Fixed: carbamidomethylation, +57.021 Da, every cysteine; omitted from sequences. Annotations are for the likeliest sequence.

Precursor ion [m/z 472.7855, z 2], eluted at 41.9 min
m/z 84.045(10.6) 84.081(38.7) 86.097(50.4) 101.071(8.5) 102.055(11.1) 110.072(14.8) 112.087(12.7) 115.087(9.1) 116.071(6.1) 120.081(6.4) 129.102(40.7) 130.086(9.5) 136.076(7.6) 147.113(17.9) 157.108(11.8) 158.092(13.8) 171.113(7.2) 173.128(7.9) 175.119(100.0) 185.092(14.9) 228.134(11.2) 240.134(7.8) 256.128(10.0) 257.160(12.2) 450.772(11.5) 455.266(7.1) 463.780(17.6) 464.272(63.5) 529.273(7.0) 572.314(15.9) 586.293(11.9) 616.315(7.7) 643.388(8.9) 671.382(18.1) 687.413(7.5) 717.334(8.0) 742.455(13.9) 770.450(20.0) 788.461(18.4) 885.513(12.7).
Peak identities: 175.119 y1 | 687.413 y6 | 788.461 y7 | 572.314 b5 | 671.382 b6 | 770.450 b7 | 157.108 y1-18 | 158.092 y1-17 | 257.160 y2-17 | 643.388 a6 | 742.455 a7 | 463.780 precursor-18^2+ | 464.272 precursor-17^2+ | 228.134 int(IN) | 86.097 imm. L/I | 112.087 imm. R-17
Peptide: RTSINVVR, probability 99%
Mods: none; Theoretical neutral mass: 943.5563 Da; Precursor error: +0.1 ppm; Explained intensity: 57%; Cleavages seen: 5 of 7; Protein's organism: Homo sapiens; Observed mass: 943.556 Da

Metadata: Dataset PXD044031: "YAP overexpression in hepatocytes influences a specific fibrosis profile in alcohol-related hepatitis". Sample species: Homo sapiens. Sample details: material: liver tissue; extract: insoluble fraction (RIPA pellet re-extraction). The peptides come from proteins digested with trypsin. Setup: Q Exactive Plus, HCD.